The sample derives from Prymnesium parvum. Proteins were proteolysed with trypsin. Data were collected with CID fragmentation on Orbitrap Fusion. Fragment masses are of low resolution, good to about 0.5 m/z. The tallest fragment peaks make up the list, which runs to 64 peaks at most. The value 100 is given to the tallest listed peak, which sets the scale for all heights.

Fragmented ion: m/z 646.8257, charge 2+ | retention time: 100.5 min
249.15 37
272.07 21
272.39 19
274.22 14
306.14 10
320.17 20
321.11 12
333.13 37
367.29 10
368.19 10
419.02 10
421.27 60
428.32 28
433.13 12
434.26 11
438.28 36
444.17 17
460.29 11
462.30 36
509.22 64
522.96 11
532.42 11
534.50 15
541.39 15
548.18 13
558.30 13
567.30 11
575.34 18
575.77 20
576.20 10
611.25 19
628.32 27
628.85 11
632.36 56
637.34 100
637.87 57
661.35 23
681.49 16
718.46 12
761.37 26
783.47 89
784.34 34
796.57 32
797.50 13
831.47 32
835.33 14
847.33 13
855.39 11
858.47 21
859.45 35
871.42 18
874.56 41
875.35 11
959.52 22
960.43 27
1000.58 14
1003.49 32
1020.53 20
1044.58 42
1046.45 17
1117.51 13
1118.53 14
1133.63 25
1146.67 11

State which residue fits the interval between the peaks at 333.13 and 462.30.
Here the gap is 129.17, a match for glutamate (E) with its residue mass of 129.04.

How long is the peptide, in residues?
11 amino acid residues.

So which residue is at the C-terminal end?
Lysine, i.e. K.

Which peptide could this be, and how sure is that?
AAFEELGIEWK
Chance of being right: 99%
Other possibilities: nothing close

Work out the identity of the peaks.
272.07 b3-H2O; 333.13 y2; 462.30 y3; 548.18 b5; 558.30 y4-NH3; 575.34 y4; 575.77 y9++; 632.36 y5; 637.34 parent-H2O++; 661.35 b6; 718.46 b7; 831.47 b8; 874.56 y7; 960.43 b9; 1003.49 y8; 1118.53 a10; 1146.67 b10